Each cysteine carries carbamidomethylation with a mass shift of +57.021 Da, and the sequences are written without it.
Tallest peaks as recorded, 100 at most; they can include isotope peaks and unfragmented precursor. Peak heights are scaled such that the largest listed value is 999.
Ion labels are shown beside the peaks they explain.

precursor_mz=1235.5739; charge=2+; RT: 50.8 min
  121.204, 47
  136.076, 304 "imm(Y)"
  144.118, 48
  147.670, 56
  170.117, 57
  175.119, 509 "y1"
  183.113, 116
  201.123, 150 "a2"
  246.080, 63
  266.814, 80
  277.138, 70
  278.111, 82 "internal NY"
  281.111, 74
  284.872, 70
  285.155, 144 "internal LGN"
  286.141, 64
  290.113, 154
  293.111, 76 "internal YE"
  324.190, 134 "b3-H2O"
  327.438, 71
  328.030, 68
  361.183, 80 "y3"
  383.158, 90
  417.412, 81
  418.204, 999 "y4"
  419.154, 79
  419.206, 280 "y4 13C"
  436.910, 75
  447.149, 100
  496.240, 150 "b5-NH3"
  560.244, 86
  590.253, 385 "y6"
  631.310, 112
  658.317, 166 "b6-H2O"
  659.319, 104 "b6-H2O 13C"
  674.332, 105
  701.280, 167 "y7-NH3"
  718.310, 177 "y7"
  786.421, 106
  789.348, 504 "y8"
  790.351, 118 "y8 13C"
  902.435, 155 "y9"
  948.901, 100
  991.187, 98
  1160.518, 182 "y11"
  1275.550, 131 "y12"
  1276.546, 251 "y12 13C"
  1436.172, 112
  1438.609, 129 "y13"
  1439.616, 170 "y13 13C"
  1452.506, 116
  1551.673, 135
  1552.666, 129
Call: EVLGNYEILYDEELAQGDGADR via the M+1 peak
Confidence: 0.90
PTMs: none | Explained intensity: 68% | Source protein: Polyglutamylase complex subunit TTLL1 (TTLL1, O95922) | Protein's organism: Homo sapiens | Neutral mass: 2469.133 Da (M+1 peak)

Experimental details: The sample was obtained from Homo sapiens. Digestion of the proteins employed trypsin. The data were collected using HCD fragmentation.